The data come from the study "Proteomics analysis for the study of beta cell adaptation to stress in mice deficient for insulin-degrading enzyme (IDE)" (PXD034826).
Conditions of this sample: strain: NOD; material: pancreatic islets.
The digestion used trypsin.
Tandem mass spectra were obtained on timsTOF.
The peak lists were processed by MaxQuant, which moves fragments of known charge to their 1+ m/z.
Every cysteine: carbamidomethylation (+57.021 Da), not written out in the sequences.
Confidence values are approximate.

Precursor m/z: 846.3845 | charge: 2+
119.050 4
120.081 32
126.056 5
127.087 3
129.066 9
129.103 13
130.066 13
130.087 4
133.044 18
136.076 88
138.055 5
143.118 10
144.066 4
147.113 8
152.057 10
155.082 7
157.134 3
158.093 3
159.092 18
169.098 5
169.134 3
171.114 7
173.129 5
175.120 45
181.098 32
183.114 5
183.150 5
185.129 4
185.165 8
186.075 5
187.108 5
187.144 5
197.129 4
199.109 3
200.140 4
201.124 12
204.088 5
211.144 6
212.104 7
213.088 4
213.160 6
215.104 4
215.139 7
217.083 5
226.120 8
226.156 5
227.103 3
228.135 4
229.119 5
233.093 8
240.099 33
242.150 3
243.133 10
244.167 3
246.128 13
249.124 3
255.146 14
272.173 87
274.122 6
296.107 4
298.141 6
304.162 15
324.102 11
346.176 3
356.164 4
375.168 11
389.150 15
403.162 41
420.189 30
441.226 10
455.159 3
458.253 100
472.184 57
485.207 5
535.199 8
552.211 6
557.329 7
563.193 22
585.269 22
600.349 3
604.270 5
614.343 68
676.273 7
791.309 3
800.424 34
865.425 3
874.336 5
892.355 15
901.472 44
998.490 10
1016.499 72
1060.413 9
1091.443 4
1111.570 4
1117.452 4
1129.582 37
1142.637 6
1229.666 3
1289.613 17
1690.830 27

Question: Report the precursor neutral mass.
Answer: Computed: 1690.754 Da. Method: (m/z − 1.00728) × 2.

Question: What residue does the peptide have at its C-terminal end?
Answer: That is arginine (R).

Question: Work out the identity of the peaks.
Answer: imm(C(cam)) (133.044) | imm(Y) (136.076) | y1-NH3+ (158.093) | imm(W) (159.092) | y1+ (175.120) | int(LD-CO) (201.124) | a2+ (212.104) | int(DT) (217.083) | int(LD) (229.119) | b2+ (240.099) | int(CL-CO) (246.128) | y2-NH3+ (255.146) | y2+ (272.173) | int(CL) (274.122) | int(YC-CO) (296.107) | int(YC) (324.102) | a3+ (375.168) | int(CLD) (389.150) | b3+ (403.162) | y3-NH3+ (441.226) | y3+ (458.253) | a4+ (535.199) | int(YCLD) (552.211) | b4+ (563.193) | y5+ (614.343) | b5+ (676.273) | b6+ (791.309) | y6+ (800.424) | b7-H2O+ (874.336) | b7+ (892.355) | y7+ (901.472) | y8-H2O+ (998.490) | y8+ (1016.499) | b8-H2O+ (1060.413) | y9-H2O+ (1111.570) | b9-H2O+ (1117.452) | y9+ (1129.582) | y10+ (1289.613)

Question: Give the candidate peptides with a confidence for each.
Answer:
- [Gln->pyro-Glu]-QQYCLDTWGVWPR 99%

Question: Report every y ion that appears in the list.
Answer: y1, y2, y3, y5, y6, y7, y8, y9 and y10.

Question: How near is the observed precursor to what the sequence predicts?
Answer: The computed m/z is 846.3854; the error is therefore -1.0 ppm.

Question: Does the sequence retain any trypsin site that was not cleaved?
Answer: No, none.